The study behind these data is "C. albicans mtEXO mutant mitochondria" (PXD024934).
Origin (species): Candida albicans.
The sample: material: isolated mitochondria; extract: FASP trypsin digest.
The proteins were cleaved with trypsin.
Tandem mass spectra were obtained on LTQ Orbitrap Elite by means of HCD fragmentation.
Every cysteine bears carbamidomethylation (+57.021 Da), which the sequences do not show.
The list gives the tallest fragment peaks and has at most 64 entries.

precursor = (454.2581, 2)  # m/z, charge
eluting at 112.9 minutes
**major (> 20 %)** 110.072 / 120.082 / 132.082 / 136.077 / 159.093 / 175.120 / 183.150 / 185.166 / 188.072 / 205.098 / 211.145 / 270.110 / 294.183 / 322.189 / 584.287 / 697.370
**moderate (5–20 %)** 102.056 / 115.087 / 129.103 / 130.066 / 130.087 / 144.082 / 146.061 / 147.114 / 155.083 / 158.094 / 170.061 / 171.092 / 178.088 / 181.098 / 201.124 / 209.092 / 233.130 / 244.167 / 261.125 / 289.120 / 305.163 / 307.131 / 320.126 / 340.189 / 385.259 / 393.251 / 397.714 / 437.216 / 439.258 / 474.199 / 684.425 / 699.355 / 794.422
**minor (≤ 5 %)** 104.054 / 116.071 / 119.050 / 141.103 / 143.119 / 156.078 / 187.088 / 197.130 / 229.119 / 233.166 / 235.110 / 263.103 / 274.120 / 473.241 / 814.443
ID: LPIFDFR (0.99)
Formula: C45H66N10O10
Bonds covered: 6 of 6
Protein match: sphinganine-1-phosphate aldolase (CAALFM_C303680WA, A0A1D8PJQ9)
Residues: 356-362
Taxon: Candida albicans
Measured neutral mass: 906.502 Da
Stretches of unproven order: none
Explained peaks: [(175.12, "y1"), (322.19, "y2"), (437.22, "y3"), (584.29, "y4"), (697.37, "y5"), (794.42, "y6"), (397.71, "y6(2+)"), (211.15, "b2"), (158.09, "y1-NH3"), (305.16, "y2-NH3"), (183.15, "a2"), (473.24, "int PIFD"), (120.08, "F immonium")]